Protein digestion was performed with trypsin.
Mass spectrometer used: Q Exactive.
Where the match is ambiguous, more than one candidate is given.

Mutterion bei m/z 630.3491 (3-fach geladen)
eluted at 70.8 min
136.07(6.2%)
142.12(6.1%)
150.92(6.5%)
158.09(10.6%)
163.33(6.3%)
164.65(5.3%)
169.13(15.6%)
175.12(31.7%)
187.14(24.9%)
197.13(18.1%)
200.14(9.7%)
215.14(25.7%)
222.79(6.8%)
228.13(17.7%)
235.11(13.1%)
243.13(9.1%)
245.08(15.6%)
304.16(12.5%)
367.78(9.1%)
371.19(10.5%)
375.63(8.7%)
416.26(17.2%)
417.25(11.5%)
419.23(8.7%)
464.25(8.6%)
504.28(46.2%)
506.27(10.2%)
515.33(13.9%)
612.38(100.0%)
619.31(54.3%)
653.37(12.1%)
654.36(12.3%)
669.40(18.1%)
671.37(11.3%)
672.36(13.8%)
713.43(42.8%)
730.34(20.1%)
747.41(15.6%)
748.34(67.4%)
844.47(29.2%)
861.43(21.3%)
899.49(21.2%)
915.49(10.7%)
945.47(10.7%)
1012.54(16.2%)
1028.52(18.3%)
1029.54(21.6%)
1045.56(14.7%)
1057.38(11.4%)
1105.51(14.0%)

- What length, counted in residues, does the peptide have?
  Number of residues: 17.

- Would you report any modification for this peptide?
  Modifications to report: none.

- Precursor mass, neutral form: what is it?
  Neutral mass = 3 × (m/z − 1.00728) = 1888.025 Da.

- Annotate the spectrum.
  158.09 -> y1-NH3, 175.12 -> y1, 187.14 -> a2, 197.13 -> b2-H2O, 215.14 -> b2, 228.13 -> internal IN, 235.11 -> internal SF, 416.26 -> y3, 506.27 -> y9-H2O++, 515.33 -> y4, 612.38 -> y5, 713.43 -> y6, 747.41 -> b7, 844.47 -> y7, 1045.56 -> b10

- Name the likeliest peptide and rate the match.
  ITAQSFVINAMTPVLQR, probability 99%
Apparently also in the isolation window: AKLEQTLDELEDSLER, charge 3, m/z 630.32; its peaks: 200.14 -> b2, 304.16 -> y2, 417.25 -> y3, 504.28 -> y4, 619.31 -> y5, 671.37 -> b6, 748.34 -> y6, 861.43 -> y7, 899.49 -> b8, 1028.52 -> b9